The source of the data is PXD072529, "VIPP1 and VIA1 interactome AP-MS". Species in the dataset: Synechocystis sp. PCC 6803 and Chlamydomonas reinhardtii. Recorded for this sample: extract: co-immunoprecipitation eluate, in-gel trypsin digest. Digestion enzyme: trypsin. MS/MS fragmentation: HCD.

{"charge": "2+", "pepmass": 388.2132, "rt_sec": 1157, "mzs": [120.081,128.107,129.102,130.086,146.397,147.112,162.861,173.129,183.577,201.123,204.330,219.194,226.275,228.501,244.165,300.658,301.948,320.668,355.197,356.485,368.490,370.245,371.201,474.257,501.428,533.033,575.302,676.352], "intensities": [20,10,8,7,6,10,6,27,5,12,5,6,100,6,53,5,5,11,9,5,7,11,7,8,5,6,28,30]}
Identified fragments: 129.102 y1-18, 130.086 y1-17, 147.112 y1, 173.129 a2, 201.123 b2, 244.165 y2, 355.197 y3-18, 474.257 y4, 575.302 y5, 676.352 y6
ID: VTTTEPK - 0.99
Mods: none | Elemental formula: C33H58N8O13 | Precursor mass error: -0.6 ppm | Intensity explained: 46% | Bonds covered: 5 of 6 | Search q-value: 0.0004 | From protein: Large ribosomal subunit protein bL9c (CHLRE_12g556050v5, A0A2K3D5T7) | Residues: 190-196 | Protein's organism: Chlamydomonas reinhardtii | Measured neutral mass: 774.412 Da | Order taken from the database: T4-E5